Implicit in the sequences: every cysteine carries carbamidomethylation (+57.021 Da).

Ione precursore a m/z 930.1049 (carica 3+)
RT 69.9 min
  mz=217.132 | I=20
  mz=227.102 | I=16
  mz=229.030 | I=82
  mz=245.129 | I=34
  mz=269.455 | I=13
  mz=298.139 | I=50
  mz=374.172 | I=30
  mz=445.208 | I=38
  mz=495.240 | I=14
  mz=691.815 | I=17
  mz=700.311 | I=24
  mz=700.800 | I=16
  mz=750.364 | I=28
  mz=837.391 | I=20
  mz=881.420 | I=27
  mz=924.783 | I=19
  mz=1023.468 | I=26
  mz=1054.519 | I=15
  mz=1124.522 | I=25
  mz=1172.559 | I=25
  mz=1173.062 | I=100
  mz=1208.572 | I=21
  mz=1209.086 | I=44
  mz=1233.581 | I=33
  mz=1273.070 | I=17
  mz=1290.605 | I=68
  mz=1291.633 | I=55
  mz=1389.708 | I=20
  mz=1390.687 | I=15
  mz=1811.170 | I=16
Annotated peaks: 495.24 is y5+, 750.36 is y8+, 837.39 is y9+, 1023.47 is y11+, 1233.58 is y13+, 1290.61 is y14+, 1389.71 is y15+, 1172.56 is y24++, 245.13 is b2+, 374.17 is b3+, 445.21 is b4+, 700.31 is b13++, 217.13 is a2+, 227.10 is int PE, 298.14 is int PEA
Best candidate: FPEAPSCSVSISHVGPIADSSPASSSSK 90%
PTMs: only the fixed ones; Matched intensity: 48%; Bond coverage: 10 of 27; Order not fixed by the main ion series: F1-P2, P5-H13, P16-I17, A18-D19, S21-A23, S24-K28

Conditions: Biological source: Homo sapiens. Sample conditions: material: frontal cortex; clinical group: Alzheimer's disease. The digestion used trypsin. Instrument: Orbitrap Eclipse, HCD.